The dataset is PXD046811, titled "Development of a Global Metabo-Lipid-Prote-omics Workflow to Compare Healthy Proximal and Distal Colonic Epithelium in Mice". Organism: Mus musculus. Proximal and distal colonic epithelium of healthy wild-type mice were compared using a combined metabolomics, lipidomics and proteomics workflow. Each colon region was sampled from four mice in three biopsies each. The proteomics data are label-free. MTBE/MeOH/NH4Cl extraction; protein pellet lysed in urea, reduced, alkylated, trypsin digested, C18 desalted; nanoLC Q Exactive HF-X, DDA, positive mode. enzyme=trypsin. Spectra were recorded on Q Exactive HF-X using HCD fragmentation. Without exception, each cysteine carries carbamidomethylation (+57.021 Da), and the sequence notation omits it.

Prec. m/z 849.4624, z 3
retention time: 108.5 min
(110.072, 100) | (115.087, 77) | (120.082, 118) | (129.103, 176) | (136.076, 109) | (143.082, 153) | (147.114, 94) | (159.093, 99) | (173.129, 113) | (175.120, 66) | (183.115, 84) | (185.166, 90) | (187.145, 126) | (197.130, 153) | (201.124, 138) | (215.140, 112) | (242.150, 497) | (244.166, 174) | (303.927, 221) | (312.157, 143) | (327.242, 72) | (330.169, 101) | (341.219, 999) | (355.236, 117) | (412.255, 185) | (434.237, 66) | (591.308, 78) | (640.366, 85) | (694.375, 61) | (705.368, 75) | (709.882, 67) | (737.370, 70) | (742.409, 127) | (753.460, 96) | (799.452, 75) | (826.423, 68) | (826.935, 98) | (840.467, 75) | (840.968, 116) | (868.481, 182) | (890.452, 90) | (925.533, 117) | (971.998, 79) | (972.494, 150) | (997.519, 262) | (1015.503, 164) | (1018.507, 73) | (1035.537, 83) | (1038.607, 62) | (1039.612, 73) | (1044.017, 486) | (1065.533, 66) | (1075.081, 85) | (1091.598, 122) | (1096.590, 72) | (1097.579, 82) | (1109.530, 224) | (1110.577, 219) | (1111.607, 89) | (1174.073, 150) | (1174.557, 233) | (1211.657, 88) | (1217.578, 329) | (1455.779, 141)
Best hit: AAVLWELHK[Carbamyl]PFTIEDIEVAPPK
P(correct): 85%
Other contenders: another sequence or form, probability 15%
Formula: C120H184N28O33
Theoretical neutral mass: 2545.3581 Da
Precursor mass error: +2.9 ppm
Matched intensity: 47%
Backbone bonds with an ion: 13 of 21
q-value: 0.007
From protein: Alcohol dehydrogenase 1 (Adh1, P00329)
Position in protein: 12-33
Measured neutral mass: 2545.365 Da
Order not fixed by the main ion series: W5-K9, P10-F11, T12-I13, E17-V18
Labelled peaks: 147.114: y1 | 244.166: y2 | 341.219: y3 | 412.255: y4 | 640.366: y6 | 753.460: y7 | 868.481: y8 | 997.519: y9 | 1211.657: y11 | 1455.779: y13 | 1096.590: y18²⁺ | 143.082: b2 | 242.150: b3 | 355.236: b4 | 1091.598: b9 | 129.103: y1-H2O | 709.882: b12-H2O²⁺ | 115.087: a2 | 327.242: a4 | 187.145: internal-TI-CO | 197.130: internal-TI-H2O | 215.140: internal-TI | 110.072: Imm-H | 120.082: Imm-F | 159.093: Imm-W